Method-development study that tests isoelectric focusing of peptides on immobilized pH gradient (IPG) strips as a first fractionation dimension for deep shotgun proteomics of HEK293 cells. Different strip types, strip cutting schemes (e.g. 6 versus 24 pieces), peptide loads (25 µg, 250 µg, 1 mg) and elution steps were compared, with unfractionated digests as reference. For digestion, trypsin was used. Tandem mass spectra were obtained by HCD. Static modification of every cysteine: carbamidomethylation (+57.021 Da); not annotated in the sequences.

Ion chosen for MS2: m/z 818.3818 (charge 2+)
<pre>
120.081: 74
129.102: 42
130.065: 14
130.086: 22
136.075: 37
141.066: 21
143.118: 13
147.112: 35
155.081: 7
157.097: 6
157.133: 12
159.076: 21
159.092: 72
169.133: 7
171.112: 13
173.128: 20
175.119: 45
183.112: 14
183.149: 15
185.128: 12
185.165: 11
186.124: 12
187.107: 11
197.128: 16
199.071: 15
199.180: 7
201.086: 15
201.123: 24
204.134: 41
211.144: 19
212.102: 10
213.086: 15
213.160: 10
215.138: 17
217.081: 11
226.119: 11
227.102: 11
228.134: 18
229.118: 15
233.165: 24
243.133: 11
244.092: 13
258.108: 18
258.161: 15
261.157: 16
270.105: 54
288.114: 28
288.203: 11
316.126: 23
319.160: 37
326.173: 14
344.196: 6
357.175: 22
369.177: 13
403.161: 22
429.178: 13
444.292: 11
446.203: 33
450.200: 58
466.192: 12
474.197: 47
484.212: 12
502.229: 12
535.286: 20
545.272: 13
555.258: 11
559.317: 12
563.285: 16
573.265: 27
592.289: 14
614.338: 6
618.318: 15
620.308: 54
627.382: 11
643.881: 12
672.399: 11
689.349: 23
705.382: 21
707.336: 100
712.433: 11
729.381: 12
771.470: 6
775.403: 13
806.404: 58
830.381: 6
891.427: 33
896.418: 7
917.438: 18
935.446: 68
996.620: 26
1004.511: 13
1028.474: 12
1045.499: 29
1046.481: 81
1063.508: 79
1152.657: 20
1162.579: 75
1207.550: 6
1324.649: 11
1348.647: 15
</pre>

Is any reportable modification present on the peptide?
Yes. The peptide carries the following: deamidation on Q7.

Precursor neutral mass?
Applying (m/z − 1.00728) × 2 yields 1634.749 Da.

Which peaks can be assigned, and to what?
147.112: y1, 204.134: y2, 319.160: y3, 450.200: y4, 563.285: y5, 620.308: y6, 707.336: y7, 806.404: y8, 935.446: y9, 1063.508: y10, 1162.579: y11, 1348.647: y12, 159.076: b2, 288.114: b3, 474.197: b4, 573.265: b5, 129.102: y1-H2O, 130.086: y1-NH3, 186.124: y2-H2O, 187.107: y2-NH3, 545.272: y5-H2O, 917.438: y9-H2O, 1045.499: y10-H2O, 1046.481: y10-NH3, 141.066: b2-H2O, 270.105: b3-H2O, 555.258: b5-H2O, 446.203: a4, 143.118: internal GL-CO, 171.112: internal GL, 199.071: internal SE-H2O, 201.123: internal Q(deam)V-CO, 217.081: internal SE, 228.134: internal VQ, 229.118: internal Q(deam)V, 258.108: internal QQ(deam), 316.126: internal EW, 357.175: internal VQQ(deam), 403.161: internal SEW, 502.229: internal SEWV, 159.092: immonium W

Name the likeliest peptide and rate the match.
ASEWVQQ(deam)VSGLMDGK (98%)

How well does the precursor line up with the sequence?
Theory gives m/z 818.3878; the error is then -7.3 ppm.

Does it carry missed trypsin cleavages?
No, none.

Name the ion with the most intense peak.
m/z 707.336 is identified as y7, representing the last 7 residues (SGLMDGK), charge 1+.

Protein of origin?
Alanine--tRNA ligase, cytoplasmic (AARS1, P49588), residues 916 to 930.